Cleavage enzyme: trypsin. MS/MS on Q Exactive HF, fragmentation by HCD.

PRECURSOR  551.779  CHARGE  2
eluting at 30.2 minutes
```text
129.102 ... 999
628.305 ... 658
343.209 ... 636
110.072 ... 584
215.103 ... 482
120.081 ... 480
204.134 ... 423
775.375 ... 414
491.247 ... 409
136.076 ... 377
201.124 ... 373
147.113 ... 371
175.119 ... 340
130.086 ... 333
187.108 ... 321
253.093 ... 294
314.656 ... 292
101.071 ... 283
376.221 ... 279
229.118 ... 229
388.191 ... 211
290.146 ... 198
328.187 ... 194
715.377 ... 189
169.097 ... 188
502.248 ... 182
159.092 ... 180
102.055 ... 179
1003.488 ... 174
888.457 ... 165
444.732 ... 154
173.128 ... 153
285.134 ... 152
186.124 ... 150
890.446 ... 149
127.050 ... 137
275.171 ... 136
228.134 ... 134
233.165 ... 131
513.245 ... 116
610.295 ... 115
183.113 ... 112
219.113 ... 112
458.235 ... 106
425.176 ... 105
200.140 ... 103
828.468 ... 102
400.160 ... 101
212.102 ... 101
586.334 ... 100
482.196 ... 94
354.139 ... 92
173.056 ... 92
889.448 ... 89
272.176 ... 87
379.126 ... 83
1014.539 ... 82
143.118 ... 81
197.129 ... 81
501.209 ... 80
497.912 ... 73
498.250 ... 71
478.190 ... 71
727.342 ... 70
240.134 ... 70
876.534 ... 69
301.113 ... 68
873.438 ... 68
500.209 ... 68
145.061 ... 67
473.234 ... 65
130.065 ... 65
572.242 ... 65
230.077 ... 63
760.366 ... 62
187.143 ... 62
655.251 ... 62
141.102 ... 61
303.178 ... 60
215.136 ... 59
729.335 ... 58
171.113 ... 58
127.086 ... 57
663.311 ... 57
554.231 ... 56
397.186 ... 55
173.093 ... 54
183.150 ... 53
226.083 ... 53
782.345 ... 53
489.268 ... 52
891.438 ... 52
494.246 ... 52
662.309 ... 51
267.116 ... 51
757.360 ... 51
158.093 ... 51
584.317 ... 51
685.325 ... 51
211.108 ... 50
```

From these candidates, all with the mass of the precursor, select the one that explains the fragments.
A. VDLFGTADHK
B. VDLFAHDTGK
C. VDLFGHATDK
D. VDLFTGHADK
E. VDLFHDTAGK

Result: E, VDLFHDTAGK.

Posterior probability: 0.99
Ions assigned: 147.113 [y1+]; 204.134 [y2+]; 275.171 [y3+]; 376.221 [y4+]; 491.247 [y5+]; 628.305 [y6+]; 314.656 [y6++]; 775.375 [y7+]; 388.191 [y7++]; 888.457 [y8+]; 444.732 [y8++]; 1003.488 [y9+]; 502.248 [y9++]; 215.103 [b2+]; 328.187 [b3+]; 727.342 [b6+]; 129.102 [y1-H2O+]; 130.086 [y1-NH3+]; 186.124 [y2-H2O+]; 473.234 [y5-H2O+]; 610.295 [y6-H2O+]; 757.360 [y7-H2O+]; 187.108 [a2+]; 173.093 [int TA]; 201.124 [int DL-CO]; 229.118 [int DL]; 253.093 [int HD]; 285.134 [int FH]; 354.139 [int HDT]; 400.160 [int FHD]; 425.176 [int HDTA]; 501.209 [int FHDT]; 513.245 [int DLFH]; 110.072 [H immonium]; 120.081 [F immonium]